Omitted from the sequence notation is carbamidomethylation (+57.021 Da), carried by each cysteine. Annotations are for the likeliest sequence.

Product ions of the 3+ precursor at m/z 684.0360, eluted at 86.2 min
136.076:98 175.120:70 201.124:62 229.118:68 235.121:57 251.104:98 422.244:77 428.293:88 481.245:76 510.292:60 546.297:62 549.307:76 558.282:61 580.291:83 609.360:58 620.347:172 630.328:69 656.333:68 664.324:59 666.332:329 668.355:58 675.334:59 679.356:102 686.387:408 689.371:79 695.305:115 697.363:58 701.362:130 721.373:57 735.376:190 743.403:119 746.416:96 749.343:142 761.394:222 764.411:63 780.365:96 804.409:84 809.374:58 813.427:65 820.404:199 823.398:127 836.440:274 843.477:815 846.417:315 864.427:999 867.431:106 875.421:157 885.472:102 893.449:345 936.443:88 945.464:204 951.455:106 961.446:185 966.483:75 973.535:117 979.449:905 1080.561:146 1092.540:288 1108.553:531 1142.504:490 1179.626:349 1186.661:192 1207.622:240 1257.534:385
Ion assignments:
510.292,y4
609.360,y5
746.416,y6
843.477,y7
422.244,y7++
1186.661,y10
666.332,b8
864.427,b10
481.245,b11++
1108.553,b12
1207.622,b13
721.373,b15++
846.417,b10-H2O
836.440,a10
1080.561,a12
1179.626,a13
697.363,internal-PHVYTV
136.076,immonium Y
Putative peptide: SGGPRPGGPTPFVPHVYTVK (prob. 90%)
Modifications: none
Chemical formula: C95H144N26O25
Precursor mass error: +3.2 ppm
Matched intensity: 41%
Cleavages seen: 8 of 19
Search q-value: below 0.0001
From protein: RNA binding protein, putative (BN1205_107270, B9PZC9)
Position in protein: 85-104
Protein's organism: Toxoplasma gondii

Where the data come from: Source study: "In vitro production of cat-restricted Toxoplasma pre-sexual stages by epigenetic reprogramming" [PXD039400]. Species in the dataset: Homo sapiens and Toxoplasma gondii RH. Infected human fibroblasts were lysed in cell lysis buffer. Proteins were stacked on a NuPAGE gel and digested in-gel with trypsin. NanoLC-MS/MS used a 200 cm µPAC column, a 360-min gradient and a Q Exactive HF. Sample details: strain: RH AP2XII-1 mAID / AP2XI-2 mAID; material: infected human foreskin fibroblast cells; genotype: AP2XII-1 and AP2XI-2 conditional double knockdown (auxin-inducible degron); treatment: indole-3-acetic acid (AP2 depletion); time: 48 h; medium: DMEM with 10% fetal bovine serum. The proteins underwent trypsin digestion. Note that the instrument was Q Exactive HF.